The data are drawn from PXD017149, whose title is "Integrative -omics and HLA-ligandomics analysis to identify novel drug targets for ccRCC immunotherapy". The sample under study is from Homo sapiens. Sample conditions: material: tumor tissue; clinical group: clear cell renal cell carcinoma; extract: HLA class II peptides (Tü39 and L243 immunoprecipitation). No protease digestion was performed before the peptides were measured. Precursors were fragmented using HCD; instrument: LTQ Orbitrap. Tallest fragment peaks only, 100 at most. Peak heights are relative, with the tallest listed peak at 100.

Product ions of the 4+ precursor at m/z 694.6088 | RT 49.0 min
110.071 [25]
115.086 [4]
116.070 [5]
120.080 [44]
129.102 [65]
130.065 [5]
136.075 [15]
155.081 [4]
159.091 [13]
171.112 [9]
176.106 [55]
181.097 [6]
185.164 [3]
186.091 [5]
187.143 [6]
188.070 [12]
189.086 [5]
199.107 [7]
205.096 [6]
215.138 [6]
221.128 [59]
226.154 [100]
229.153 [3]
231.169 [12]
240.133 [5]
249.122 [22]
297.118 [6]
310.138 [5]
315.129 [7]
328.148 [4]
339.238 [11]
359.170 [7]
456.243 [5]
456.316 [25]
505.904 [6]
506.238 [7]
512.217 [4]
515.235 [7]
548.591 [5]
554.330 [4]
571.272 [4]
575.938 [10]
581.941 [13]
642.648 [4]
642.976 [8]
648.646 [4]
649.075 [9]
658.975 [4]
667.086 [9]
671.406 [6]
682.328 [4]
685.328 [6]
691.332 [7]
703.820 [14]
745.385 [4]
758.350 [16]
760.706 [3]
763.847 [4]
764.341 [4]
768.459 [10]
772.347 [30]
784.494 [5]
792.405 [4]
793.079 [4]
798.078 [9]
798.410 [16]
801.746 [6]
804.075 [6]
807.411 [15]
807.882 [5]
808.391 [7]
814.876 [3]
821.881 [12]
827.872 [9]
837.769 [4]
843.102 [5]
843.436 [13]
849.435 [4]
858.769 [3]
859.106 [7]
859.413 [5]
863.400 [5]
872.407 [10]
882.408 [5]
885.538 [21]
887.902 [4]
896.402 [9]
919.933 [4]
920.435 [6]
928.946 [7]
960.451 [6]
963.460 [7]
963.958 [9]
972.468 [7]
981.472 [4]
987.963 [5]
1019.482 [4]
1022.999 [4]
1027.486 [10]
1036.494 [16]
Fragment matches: 231.169 = y2+ +IV | 456.316 = y4+ +PK | 671.406 = y6+ +SQ | 784.494 = y7+ +L | 885.538 = y8+ +T | 843.102 = y22+++ | 249.122 = b2+ +FT | 827.872 = b14++ | 896.402 = b15++ +H | 221.128 = a2+ | 310.138 = internal PTE-H2O | 328.148 = internal PTE | 339.238 = internal PKI | 456.243 = internal PTEK | 571.272 = internal PTEKD | 110.071 = imm H | 120.080 = imm F | 136.075 = imm Y | 843.436 = y22+++ M+1
Assignment: FTPTEKDEYACRVNHVTLSQPKIV
Probability correct: 0.90
Also possible: -
Modified residues: none | Elemental formula: C123H195N33O38S | Calculated monoisotopic mass: 2774.4061 Da | Mass error: -0.0 ppm | Explained intensity: 28% | Backbone bonds with an ion: 8 of 23 | Neutral mass: 2774.406 Da